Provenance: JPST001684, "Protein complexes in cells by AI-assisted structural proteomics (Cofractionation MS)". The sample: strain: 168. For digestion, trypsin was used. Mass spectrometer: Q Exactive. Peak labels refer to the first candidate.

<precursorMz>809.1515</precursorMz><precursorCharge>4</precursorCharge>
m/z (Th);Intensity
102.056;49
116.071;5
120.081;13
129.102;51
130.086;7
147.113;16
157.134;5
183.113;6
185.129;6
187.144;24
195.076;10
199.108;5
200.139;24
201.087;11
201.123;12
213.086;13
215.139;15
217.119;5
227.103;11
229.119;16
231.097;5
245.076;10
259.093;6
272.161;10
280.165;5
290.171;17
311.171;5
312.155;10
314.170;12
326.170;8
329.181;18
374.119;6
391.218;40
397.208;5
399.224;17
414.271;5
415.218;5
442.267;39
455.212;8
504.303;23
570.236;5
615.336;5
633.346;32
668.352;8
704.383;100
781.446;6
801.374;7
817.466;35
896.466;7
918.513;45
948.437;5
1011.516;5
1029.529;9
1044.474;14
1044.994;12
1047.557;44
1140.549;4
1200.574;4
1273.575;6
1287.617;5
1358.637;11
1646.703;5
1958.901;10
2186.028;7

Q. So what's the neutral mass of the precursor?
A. 3232.577 Da, which is the difference m/z − 1.00728 multiplied by 4.

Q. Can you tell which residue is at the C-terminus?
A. K = lysine.

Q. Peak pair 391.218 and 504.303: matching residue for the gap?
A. The difference is 113.085, which corresponds to leucine or isoleucine (L/I), residue mass 113.084.

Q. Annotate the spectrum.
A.
147.113	y1
290.171	y2
391.218	y3
504.303	y4
633.346	y5
704.383	y6
817.466	y7
918.513	y8
1047.557	y9
200.139	b2
329.181	b3
442.267	b4
781.446	b7
896.466	b8
1140.549	b10
1287.617	b11
1358.637	b12
129.102	y1-H2O
130.086	y1-NH3
272.161	y2-H2O
615.336	y5-H2O
183.113	b2-NH3
311.171	b3-H2O
312.155	b3-NH3
326.170	b6-NH3^2+
414.271	a4
157.134	int. LA-CO
185.129	int. LA
187.144	int. TL-CO
199.108	int. PE-CO
201.087	int. AE
201.123	int. LD-CO
213.086	int. ET-H2O
215.139	int. TL
227.103	int. PE
229.119	int. LD
231.097	int. ET
245.076	int. DE
259.093	int. EE
314.170	int. LAE
374.119	int. DEE
415.218	int. ETLA
455.212	int. PELD
102.056	immonium E
120.081	immonium F

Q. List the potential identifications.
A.
  AKELPELDDEFAKDIDEEVETLAELTE[Methyl]K, probable

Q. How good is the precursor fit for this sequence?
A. Calculation gives m/z 809.1513, hence an error of +0.2 ppm.

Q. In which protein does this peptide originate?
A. Trigger factor (tig, P80698), residues 244 to 271.

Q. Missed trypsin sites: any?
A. Cleavage was missed after K2 and K13, for a total of 2.

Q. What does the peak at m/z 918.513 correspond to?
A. The signal at m/z 918.513 corresponds to y8, namely the last 8 residues (TLAELTEK), charge 1+.